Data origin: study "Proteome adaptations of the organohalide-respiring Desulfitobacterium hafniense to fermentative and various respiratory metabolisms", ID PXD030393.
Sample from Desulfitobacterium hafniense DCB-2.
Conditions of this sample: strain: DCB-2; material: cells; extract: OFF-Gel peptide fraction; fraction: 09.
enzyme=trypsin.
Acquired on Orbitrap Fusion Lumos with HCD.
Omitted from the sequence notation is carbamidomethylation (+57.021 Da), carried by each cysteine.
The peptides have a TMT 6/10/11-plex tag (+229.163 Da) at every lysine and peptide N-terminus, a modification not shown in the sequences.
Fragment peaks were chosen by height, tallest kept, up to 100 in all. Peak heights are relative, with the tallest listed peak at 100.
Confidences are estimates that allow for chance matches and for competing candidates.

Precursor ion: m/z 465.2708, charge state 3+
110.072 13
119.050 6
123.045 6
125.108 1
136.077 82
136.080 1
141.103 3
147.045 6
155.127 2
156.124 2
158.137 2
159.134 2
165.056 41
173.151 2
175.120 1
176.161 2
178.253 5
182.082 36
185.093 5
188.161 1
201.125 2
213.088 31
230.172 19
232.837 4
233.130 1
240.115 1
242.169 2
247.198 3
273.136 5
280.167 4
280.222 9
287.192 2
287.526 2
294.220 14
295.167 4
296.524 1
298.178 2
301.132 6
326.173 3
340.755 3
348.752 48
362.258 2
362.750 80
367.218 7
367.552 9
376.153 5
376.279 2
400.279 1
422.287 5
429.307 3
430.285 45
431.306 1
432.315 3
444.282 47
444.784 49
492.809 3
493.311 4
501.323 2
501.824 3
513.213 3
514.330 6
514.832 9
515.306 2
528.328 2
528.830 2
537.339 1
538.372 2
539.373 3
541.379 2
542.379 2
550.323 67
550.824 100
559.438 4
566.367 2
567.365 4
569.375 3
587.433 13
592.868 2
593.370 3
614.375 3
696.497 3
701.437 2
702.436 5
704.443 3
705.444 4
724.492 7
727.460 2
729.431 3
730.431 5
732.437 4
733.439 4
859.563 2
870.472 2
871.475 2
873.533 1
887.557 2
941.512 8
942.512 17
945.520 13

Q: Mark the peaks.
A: y1 +Y 182.082 | y2 +L 295.167 | b1 +K 587.433 | b1^2+ 294.220 | b2 +H 724.492 | b2^2+ 362.750 | b3 +Y 887.557 | b3^2+ 444.282 | b4^2+ +P 492.809 | b5^2+ +D 550.323 | a1 559.438 | a2 696.497 | a3 859.563 | int(PDL) 326.173 | int(YPD) 376.153 | int(HYPD) 513.213 | immonium H 110.072 | immonium Y 136.077 | intact tag 230.172 | b3^2+ iso1 444.784 | b4^2+ iso1 493.311

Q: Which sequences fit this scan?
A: KHYPDLY
Estimated probability: 95%
Could also be: n/a

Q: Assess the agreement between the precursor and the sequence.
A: Calc. m/z 465.2675, error +7.0 ppm.

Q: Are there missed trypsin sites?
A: 1, after K1.

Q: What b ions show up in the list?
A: b1, b2, b3, b4 and b5.

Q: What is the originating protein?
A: Delta-aminolevulinic acid dehydratase (Dhaf_3351, B8G2L9), residues 107 to 113.